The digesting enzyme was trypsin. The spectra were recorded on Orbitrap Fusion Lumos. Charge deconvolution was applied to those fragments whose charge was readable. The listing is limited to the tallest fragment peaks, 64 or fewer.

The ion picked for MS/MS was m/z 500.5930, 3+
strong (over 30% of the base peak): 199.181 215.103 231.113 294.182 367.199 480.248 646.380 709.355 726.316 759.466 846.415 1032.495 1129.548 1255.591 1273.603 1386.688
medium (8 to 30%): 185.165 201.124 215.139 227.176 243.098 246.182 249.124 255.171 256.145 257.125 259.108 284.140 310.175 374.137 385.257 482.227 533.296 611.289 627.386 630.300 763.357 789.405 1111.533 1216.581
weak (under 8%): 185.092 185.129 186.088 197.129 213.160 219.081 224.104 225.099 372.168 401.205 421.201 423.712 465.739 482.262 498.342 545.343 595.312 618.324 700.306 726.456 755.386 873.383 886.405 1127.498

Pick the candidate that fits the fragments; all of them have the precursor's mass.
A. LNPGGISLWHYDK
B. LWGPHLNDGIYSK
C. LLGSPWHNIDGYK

Answer: C (LLGSPWHNIDGYK). Totals of matched b and y ions: 1 for A, 1 for B and 13 for C.

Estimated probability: 99%
What each peak is:
1129.548 y9+
199.181 a2+
846.415 y7+
1273.603 y11+
1032.495 y8+
1386.688 y12+
1255.591 y11-H2O+
709.355 y6+
367.199 y3+
227.176 b2+
256.145 internal PW-CO
1216.581 y10+
284.140 internal PW
482.227 y4+
763.357 internal PWHNID
310.175 y2+
1111.533 y9-H2O+
423.712 y7++
421.201 internal PWH
185.092 internal SP
595.312 y5+